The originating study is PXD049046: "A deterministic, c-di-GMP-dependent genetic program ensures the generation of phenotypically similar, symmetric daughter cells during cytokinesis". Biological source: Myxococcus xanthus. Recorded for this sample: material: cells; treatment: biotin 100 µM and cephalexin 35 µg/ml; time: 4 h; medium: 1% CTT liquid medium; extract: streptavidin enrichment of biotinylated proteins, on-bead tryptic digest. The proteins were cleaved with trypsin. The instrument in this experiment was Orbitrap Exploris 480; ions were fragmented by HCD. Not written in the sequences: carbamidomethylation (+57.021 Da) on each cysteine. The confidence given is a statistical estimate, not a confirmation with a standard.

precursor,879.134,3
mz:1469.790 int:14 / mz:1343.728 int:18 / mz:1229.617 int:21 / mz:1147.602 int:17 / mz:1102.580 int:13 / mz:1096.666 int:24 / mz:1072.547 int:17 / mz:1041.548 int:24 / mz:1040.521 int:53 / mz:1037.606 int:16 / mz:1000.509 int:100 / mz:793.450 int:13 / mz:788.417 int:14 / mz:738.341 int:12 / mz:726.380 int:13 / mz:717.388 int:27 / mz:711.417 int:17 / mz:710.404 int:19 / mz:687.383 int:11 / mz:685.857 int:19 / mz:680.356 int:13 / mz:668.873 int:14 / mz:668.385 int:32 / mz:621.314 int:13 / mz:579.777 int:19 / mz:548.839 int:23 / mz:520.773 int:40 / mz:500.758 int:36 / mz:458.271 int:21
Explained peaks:
458.271  y4
500.758  y10++
710.404  b7
717.388  y7
788.417  y8
1000.509  y10
1037.606  b10
1229.617  y13
Suggested sequence: GPDTLLILDVLNAAGTAPDAGTTPSVR [highly likely]
Modifications: none; Formula: C114H191N31O40; Calculated monoisotopic mass: 2634.3865 Da; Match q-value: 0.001; Neutral mass: 2634.380 Da